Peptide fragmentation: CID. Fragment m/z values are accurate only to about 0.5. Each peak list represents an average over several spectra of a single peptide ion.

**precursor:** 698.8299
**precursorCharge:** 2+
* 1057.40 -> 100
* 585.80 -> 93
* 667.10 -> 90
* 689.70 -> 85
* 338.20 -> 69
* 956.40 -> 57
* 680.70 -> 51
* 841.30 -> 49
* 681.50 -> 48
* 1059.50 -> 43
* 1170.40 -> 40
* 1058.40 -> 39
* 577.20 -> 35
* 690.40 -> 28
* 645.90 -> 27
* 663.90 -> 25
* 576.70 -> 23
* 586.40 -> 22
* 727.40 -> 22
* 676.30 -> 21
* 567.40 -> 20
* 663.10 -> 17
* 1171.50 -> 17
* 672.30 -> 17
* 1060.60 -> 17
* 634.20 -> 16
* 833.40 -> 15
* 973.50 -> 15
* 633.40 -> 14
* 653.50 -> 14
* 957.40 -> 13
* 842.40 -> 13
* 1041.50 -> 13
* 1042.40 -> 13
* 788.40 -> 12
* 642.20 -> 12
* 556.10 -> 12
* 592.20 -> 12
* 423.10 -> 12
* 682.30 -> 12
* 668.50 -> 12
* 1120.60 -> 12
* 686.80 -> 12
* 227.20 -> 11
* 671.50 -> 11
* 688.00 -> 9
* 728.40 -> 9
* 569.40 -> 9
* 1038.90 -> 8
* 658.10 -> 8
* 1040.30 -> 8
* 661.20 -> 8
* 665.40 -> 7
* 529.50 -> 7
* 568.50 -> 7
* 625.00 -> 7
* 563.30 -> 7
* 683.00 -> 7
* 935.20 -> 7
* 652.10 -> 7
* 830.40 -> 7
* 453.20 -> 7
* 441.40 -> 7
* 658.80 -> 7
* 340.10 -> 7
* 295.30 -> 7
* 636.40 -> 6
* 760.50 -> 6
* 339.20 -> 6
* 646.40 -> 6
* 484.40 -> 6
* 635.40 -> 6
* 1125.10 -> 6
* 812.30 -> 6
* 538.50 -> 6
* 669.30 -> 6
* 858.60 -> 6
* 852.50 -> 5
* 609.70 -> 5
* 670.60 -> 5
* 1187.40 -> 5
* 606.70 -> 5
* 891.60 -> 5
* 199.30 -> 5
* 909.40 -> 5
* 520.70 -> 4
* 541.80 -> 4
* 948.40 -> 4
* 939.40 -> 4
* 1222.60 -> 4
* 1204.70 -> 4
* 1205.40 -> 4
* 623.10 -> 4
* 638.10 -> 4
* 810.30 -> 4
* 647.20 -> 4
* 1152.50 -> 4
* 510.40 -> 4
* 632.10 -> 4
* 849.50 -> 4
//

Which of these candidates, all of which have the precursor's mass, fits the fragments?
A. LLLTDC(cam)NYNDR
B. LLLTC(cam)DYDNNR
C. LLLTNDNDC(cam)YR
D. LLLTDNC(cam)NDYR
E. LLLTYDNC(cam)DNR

Candidate D.

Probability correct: 0.99
Marked peaks: a2 = 199.30, b2 = 227.20, y2 = 338.20, b4 = 441.40, y3 = 453.20, y4 = 567.40, y4 iso1 = 568.50, y9^2 = 585.80, precursor-H2O^2 = 689.70, y5 = 727.40, y5 iso1 = 728.40, b7 = 830.40, y6 = 841.30, y6 iso1 = 842.40, y7-NH3 = 939.40, y7 = 956.40, y7 iso1 = 957.40, y8-NH3 = 1040.30, b9-H2O = 1041.50, y8 = 1057.40, y8 iso1 = 1058.40, b9 = 1059.50, b9 iso1 = 1060.60, y9-H2O = 1152.50, y9 = 1170.40, y9 iso1 = 1171.50, b10 = 1222.60